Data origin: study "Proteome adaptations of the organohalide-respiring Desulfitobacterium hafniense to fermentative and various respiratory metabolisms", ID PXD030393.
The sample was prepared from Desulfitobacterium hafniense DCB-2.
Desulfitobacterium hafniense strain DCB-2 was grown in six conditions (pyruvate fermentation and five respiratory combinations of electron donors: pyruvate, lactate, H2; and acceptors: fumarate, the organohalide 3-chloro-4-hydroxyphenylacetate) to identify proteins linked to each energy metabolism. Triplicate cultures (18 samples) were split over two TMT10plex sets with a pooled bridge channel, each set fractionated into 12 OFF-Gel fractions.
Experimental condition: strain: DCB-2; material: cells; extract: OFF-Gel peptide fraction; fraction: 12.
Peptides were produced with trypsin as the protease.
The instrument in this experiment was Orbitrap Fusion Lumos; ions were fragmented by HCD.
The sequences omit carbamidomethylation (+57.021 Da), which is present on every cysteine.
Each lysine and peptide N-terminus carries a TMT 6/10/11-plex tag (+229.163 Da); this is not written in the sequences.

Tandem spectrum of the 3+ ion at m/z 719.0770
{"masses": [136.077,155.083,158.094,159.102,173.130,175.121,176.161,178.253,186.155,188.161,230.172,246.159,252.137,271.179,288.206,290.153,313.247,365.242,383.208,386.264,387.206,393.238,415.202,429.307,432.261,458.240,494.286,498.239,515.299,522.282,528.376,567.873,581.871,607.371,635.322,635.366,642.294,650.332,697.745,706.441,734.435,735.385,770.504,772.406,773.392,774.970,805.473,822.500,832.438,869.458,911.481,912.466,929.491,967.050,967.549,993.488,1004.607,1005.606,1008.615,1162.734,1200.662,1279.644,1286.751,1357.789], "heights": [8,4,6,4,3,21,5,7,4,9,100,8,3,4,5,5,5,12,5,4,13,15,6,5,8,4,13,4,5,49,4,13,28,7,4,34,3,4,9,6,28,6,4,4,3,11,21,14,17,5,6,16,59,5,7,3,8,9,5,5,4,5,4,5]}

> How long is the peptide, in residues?
Number of residues: 15.

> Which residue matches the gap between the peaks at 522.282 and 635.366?
Here the gap is 113.084, a match for leucine or isoleucine (L/I) with its residue mass of 113.084.

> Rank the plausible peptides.
  YEIVAKPPGYM(ox)GSIR, 99%

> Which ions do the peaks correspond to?
230.17 is intact tag; 929.49 is y9-CH4SO; 522.28 is b2; 635.37 is b3; 734.44 is b4; 581.87 is b6²⁺; 175.12 is y1; 805.47 is b5; 832.44 is y8-CH4SO; 393.24 is b1; 494.29 is a2; 365.24 is a1; 697.75 is precursor-CH4SO³⁺; 432.26 is y4; 136.08 is immonium Y; 607.37 is a3; 735.39 is y7-CH4SO; 158.09 is y1-NH3; 706.44 is a4; 415.20 is int PPGY; 1357.79 is y11-CH4SO; 288.21 is y2; 515.30 is y5-CH4SO; 1162.73 is b6; 290.15 is y5²⁺; 271.18 is y2-NH3; 528.38 is int VAK; 1286.75 is y10-CH4SO; 252.14 is int PPG; 993.49 is y9

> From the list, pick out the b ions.
b1, b2, b3, b4, b5 and b6.

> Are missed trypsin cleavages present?
No missed sites.

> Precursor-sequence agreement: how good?
Theoretical m/z 719.0710; mass error +8.3 ppm.

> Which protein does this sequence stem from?
PEGA domain-containing protein (Dhaf_4294, B8FUM9), residues 123 to 137.